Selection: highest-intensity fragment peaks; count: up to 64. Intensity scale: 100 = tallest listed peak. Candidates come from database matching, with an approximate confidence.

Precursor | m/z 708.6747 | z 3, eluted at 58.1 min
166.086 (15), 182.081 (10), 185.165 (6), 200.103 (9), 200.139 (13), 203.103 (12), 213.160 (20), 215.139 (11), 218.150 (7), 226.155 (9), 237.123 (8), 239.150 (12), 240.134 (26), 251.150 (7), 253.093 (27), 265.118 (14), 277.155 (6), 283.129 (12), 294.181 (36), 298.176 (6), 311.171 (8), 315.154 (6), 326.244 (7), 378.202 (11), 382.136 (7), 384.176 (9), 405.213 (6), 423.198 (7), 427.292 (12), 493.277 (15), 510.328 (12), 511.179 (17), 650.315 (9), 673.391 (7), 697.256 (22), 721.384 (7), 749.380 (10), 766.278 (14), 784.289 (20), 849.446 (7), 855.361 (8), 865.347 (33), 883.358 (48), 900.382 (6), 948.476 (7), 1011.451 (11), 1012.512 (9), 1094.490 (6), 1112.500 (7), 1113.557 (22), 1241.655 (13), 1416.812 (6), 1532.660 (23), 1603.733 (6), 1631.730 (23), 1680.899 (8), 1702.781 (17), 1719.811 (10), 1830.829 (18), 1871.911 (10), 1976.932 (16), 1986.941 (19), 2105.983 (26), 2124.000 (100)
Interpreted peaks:
- 2124.00: prec
- 883.36: b7
- 294.18: y2
- 865.35: b7-H2O
- 253.09: b2
- 1532.66: b12
- 1631.73: b13
- 1113.56: y9
- 697.26: b5
- 784.29: b6
- 1986.94: y16
- 1830.83: b15
- 511.18: b4
- 1702.78: b14
- 166.09: y1
- 493.28: y4
- 265.12: internal TY
- 766.28: b6-H2O
- 1241.66: y10
- 1011.45: b8
- 1871.91: y15
- 200.10: internal AQ
- 1012.51: y8
- 855.36: a7
- 237.12: internal TY-CO
- 721.38: y6
- 849.45: y7
- 1112.50: b9
- 382.14: b3
- 405.21: y3-NH3
- 1094.49: b9-H2O
- 1603.73: a13
- 277.16: y2-NH3
Match: HDEEWSVKTYQEVAQKF
Confidence: near certain
Mods: none; Calculated mass: 2122.9960 Da; Precursor mass error: +3.0 ppm; Explained intensity: 65%; Bonds covered: 16 of 16; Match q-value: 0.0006; Source protein: Adenosine deaminase 2 (ADA2, Q9NZK5); Location: 260-276; Species: Homo sapiens; Measured neutral mass: 2123.002 Da; Order not shown by the fragments: none

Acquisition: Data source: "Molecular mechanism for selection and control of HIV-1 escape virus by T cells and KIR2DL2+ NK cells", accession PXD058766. The study covers Homo sapiens and Human immunodeficiency virus 1. Experimental condition: strain: CD4.221-C*12:02; material: B lymphoblastoid cells; treatment: HIV-1 NL4-3 PolV472A infection; genotype: virus Pol V472A mutant; time: 3 days post infection; extract: HLA class I peptides (W6/32 immunoprecipitation); fraction: even fraction pool. No protease was used to prepare these peptides. Spectra were acquired on Q Exactive HF.